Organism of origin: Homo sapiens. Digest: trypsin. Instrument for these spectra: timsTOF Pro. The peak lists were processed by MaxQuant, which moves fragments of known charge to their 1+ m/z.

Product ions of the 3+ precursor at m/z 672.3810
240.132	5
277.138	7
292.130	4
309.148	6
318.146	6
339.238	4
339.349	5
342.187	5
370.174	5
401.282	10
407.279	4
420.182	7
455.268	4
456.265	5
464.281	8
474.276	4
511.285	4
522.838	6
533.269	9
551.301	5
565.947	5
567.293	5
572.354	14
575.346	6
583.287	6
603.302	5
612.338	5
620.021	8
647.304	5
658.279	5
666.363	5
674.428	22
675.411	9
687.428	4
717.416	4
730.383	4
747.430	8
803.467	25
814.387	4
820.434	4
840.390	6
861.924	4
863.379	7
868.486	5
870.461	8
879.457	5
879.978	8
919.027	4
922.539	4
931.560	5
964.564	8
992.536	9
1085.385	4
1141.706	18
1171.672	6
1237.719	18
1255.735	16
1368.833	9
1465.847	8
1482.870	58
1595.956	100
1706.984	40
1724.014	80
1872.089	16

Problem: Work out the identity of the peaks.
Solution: y4 (464.28) | y6 +PL (674.43) | y7 +E (803.47) | y8 +K (931.56) | y10 +PL (1141.71) | y11 +N (1255.74) | y12 +L (1368.83) | y13 +N (1482.87) | y14 +I (1595.96) | y15 +Q (1724.01) | y15+++ (575.35) | y17++ +GF (964.56) | b3 +SGF (292.13) | b4 +Q (420.18) | b5 +I (533.27) | b6 +N (647.30) | y11-H2O (1237.72) | y13-NH3 (1465.85) | y15-NH3 (1706.98) | internal PLK (339.24)

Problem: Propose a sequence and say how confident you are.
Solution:
* SGFQINLNPLKEPLGFIK	99%